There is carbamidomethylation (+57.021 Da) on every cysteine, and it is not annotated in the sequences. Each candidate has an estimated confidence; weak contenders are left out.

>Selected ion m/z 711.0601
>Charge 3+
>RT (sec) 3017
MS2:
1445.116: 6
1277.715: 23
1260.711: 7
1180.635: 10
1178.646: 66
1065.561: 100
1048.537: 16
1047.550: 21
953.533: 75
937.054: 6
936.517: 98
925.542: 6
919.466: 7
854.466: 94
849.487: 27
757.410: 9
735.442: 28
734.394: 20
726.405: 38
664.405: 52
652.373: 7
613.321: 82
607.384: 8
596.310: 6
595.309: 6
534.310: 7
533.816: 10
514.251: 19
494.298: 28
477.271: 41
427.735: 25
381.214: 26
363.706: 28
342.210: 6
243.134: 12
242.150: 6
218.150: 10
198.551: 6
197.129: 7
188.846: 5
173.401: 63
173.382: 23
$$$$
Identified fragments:
| m/z | ion |
|---|---|
| 197.13 | b2+ |
| 218.15 | y2+ |
| 242.15 | internal IQ |
| 243.13 | internal LE |
| 381.21 | y3+ |
| 477.27 | y4-NH3+ |
| 494.30 | y4+ |
| 514.25 | b5+ |
| 595.31 | b6-H2O+ |
| 607.38 | y5+ |
| 613.32 | b6+ |
| 664.41 | y6+ |
| 726.41 | b7+ |
| 735.44 | y7+ |
| 849.49 | y8+ |
| 854.47 | b8+ |
| 925.54 | a9+ |
| 936.52 | y9+ |
| 953.53 | b9+ |
| 1047.55 | y10-H2O+ |
| 1048.54 | y10-NH3+ |
| 1065.56 | y10+ |
| 1178.65 | y11+ |
| 1277.72 | y12+ |
Top hit: PVSTEVIQVLESNAGIIYAK
Probability correct: 99%
Close rivals: nothing close
Modifications: none | Chemical formula: C96H159N23O31 | Theoretical neutral mass: 2130.1572 Da | Precursor error: +0.6 ppm | Share of listed intensity explained: 78% | Bond coverage: 15 of 19 | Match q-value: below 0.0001 | Protein: D-3-phosphoglycerate dehydrogenase (serA, A0A0D8FW32) | Location: 499-518 | Observed mass: 2130.158 Da

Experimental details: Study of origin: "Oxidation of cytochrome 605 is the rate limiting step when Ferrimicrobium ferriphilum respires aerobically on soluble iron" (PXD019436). The biological material was derived from Ferrimicrobium acidiphilum DSM 19497. Sample details: run type: fraction series; strain: DSM 19497; material: cells; fraction: basic reverse phase fraction 02. Proteins were proteolysed with trypsin. The mass spectrometer used was Orbitrap Fusion, with HCD as the fragmentation method.